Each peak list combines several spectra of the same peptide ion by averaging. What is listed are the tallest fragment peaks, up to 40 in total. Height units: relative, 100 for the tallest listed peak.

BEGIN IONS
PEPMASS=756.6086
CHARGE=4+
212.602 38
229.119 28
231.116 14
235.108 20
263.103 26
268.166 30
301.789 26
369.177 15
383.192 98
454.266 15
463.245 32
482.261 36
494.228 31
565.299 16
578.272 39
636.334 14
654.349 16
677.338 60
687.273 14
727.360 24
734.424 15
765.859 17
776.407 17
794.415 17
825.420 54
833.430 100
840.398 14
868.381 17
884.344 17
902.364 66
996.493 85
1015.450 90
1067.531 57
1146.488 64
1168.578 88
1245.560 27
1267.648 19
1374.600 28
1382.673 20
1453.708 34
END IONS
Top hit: FDETGHSQIMVEPVADVTAYGVVDC[Carbamidomethyl]KGV
Certainty: 99%
Alternative assignments: none
PTMs: carbamidomethylation on C25
Elemental formula: C131H203N33O45S2
Monoisotopic mass: 3022.4052 Da
Residues the ladder does not order: F1-D2, E3-H6, S7-Q8, P13-V14, C25-V28
Fragment matches: int(VE) at 229.119 | int(MV) at 231.116 | a2 at 235.108 | b2 at 263.103 | int(PVA) at 268.166 | int(PVAD) at 383.192 | y4 at 463.245 | int(PVADV) at 482.261 | y5 at 578.272 | y6 at 677.338 | b6 at 687.273 | y14(2+) at 727.360 | y7 at 776.407 | y16(2+) at 825.420 | y8 at 833.430 | b8-H2O at 884.344 | b8 at 902.364 | y9 at 996.493 | b9 at 1015.450 | y10 at 1067.531 | b10 at 1146.488 | y11 at 1168.578 | b11 at 1245.560 | y12 at 1267.648 | b12 at 1374.600 | y13 at 1382.673 | y14 at 1453.708

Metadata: Sample organism: Escherichia coli. Ion dissociation was performed by HCD.